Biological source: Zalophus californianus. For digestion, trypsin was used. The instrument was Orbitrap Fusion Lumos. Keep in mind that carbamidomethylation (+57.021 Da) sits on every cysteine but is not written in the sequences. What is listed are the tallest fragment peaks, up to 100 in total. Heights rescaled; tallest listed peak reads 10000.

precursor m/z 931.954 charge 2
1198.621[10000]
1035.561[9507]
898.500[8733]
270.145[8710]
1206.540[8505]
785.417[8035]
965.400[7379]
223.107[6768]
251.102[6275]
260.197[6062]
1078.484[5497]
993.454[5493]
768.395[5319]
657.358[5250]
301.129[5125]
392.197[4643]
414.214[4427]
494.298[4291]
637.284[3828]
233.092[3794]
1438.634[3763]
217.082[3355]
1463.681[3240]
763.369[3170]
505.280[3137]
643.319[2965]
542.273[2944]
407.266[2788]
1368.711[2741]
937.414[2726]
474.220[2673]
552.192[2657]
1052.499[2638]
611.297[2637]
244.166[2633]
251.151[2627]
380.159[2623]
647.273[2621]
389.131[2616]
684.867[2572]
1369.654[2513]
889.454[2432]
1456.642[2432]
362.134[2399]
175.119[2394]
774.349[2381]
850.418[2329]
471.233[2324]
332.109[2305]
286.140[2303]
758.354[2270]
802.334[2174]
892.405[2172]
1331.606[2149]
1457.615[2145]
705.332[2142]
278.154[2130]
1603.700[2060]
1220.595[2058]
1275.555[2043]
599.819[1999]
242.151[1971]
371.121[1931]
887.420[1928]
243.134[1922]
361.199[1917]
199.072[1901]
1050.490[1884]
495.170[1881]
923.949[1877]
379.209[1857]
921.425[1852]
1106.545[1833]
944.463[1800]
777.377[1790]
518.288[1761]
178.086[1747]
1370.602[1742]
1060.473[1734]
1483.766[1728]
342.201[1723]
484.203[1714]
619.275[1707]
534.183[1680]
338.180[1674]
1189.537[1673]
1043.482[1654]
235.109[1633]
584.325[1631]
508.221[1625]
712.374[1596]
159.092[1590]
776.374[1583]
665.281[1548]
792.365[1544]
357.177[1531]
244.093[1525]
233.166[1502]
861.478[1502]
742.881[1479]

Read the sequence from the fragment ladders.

At charge 2+, a precursor m/z of 931.954 gives a neutral mass of 1861.893 Da.

y ions, from the C-terminus, starting at water plus a proton (19.018):
y2 260.197: +241.179 = a mass that would fit K + L/I
y3 407.266: +147.069 = F
y4 494.298: +87.032 = S
y5 657.358: +163.060 = Y
y6 785.417: +128.059 = Q
y7 898.500: +113.083 = L/I
y8 1035.561: +137.061 = H
y9 1198.621: +163.060 = Y
y11 1368.711: +170.090 = a mass that would fit A + V, or G + L/I
Last y ion to MH+: 494.19 = an unassigned stretch

b series (read from the N-terminus; start 1.007, a proton):
b2 251.102: +250.095 = a mass that would fit S + Y
b4 495.170: +244.068 = a mass that would fit D + E
b5 552.192: +57.022 = G
b6 665.281: +113.089 = L/I
b8 965.400: +300.119 = a mass that would fit H + Y, or N + W
b9 1078.484: +113.084 = L/I
b10 1206.540: +128.056 = Q
b12 1456.642: +250.102 = a mass that would fit S + Y
b13 1603.700: +147.058 = F
Delta mass, final b ion to full peptide (MH+ minus water): 241.19 = a mass that would fit K + L/I

Result: [250.095][244.068]GLYHLQYSF[241.179], incomplete where a mass is shown. Read L as L or I.

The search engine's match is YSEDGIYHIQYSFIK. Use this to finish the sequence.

Gap 250.095 -> YS (250.095)
Gap 244.068 -> ED (244.070)
Gap 241.179 -> IK (241.179)
The whole peptide comes to 1861.889 Da, against 1861.893 measured.

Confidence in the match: 99%
Labelled peaks: 199.072 int. SE-18 | 217.082 int. SE | 223.107 a2 | 233.092 b2-18 | 235.109 int. SF | 242.151 int. IQ | 251.102 b2 | 251.151 int. HI | 260.197 y2 | 286.140 int. DGI | 301.129 int. YH | 332.109 int. SED | 362.134 b3-18 | 379.209 int. HIQ | 389.131 int. SEDG | 407.266 y3 | 414.214 int. IYH | 471.233 int. GIYH | 494.298 y4 | 495.170 b4 | 518.288 y8(2+) | 534.183 b5-18 | 542.273 int. YHIQ | 552.192 b5 | 599.819 y9(2+) | 637.284 a6 | 647.273 b6-18 | 657.358 y5 | 665.281 b6 | 684.867 y11(2+) | 768.395 y6-17 | 785.417 y6 | 850.418 y14(2+) | 898.500 y7 | 965.400 b8 | 1035.561 y8 | 1050.490 a9 | 1060.473 b9-18 | 1078.484 b9 | 1198.621 y9 | 1206.540 b10 | 1368.711 y11 | 1438.634 b12-18 | 1456.642 b12 | 1483.766 y12 | 1603.700 b13